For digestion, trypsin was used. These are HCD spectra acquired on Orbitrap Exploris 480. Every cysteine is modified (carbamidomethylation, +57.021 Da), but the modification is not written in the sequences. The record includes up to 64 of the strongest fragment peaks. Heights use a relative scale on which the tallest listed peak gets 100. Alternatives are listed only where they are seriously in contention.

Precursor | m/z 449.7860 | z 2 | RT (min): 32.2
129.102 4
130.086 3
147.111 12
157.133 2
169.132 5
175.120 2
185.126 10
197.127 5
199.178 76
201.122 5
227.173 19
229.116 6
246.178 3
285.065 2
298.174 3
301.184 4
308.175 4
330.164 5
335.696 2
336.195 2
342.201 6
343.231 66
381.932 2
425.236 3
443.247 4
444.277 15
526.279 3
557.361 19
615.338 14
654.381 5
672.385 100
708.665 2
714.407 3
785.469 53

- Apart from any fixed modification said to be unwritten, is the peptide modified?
  No, none.

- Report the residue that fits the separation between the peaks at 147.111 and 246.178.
  Gap: 99.067 | Match: valine (V) | Residue mass: 99.068

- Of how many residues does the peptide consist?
  Number of residues: 8.

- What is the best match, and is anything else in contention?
  ILDITPVK
Probability: 99%
Next best: none

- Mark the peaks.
  * 147.111 = y1
* 246.178 = y2
* 343.231 = y3
* 444.277 = y4
* 557.361 = y5
* 672.385 = y6
* 785.469 = y7
* 227.173 = b2
* 342.201 = b3
* 129.102 = y1-H2O
* 130.086 = y1-NH3
* 654.381 = y6-H2O
* 199.178 = a2
* 169.132 = PV-CO internal
* 197.127 = PV internal
* 201.122 = LD-CO internal
* 229.116 = LD internal
* 298.174 = TPV internal
* 330.164 = DIT internal
* 443.247 = LDIT internal

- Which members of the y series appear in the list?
  y1, y2, y3, y4, y5, y6 and y7.